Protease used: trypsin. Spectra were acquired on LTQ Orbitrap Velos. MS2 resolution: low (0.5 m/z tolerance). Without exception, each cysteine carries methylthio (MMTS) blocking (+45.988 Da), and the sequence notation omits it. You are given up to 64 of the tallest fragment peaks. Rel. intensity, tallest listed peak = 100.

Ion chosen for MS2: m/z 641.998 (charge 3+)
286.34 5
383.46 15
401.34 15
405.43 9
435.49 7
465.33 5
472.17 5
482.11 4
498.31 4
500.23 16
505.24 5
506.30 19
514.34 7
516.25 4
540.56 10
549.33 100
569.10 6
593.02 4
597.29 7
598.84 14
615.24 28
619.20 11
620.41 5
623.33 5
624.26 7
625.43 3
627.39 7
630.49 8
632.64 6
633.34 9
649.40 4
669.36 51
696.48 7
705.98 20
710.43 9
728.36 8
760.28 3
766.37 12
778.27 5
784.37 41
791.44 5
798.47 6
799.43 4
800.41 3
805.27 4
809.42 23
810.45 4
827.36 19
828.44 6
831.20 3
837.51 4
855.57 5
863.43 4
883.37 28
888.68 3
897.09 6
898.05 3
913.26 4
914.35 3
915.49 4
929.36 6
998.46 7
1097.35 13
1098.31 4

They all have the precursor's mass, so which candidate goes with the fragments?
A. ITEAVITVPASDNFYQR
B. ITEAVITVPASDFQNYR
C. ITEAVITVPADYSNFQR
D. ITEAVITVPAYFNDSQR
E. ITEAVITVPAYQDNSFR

D fits best. Ion matches (b and y): 13 for A, 13 for B, 13 for C, 17 for D and 15 for E.

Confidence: almost certain, 99%
Interpreted peaks:
ion	m/z
y4	505.24
y5 +N	619.20
y6 +F	766.37
y7 +Y	929.36
y9 +PA	1097.35
y9^2	549.33
y10^2 +V	598.84
y11^2 +T	649.40
y12^2 +I	705.98
y15^2 +EAV	855.57
b5	514.34
b6 +I	627.39
b7 +T	728.36
b8 +V	827.36
b8-18	809.42
b8-18^2	405.43
b13^2 or b7-18	710.43
b8-18 M+1	810.45
b8 M+1	828.44
y9 M+1	1098.31